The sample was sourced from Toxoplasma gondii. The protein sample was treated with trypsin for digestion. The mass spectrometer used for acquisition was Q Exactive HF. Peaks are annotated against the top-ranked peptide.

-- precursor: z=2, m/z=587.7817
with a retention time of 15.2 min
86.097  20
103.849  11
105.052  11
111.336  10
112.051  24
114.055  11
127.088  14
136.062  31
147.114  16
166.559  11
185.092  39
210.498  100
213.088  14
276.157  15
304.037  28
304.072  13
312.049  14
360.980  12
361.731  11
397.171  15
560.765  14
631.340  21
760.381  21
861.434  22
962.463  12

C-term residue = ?
K (lysine).

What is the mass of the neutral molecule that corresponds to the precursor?
With 1.00728 as the proton mass, (m/z − 1.00728) × 2 = 1173.549 Da.

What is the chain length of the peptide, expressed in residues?
The peptide has 11 residues.

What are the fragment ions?
y1 +K 147.114; y2 +E 276.157; y6 631.340; y7 +E 760.381; y8 +T 861.434; b2 +DP 213.088; b4-H2O 397.171; a2 185.092

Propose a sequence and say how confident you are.
DPTTEANAVEK [99%]

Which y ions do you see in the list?
y1, y2, y6, y7 and y8.

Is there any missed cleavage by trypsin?
None were missed.

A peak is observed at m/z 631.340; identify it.
It is y6 at m/z 631.340: the last 6 residues (ANAVEK), charge 1+.

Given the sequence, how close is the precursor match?
With a calculated m/z of 587.7829, the error comes to -2.1 ppm.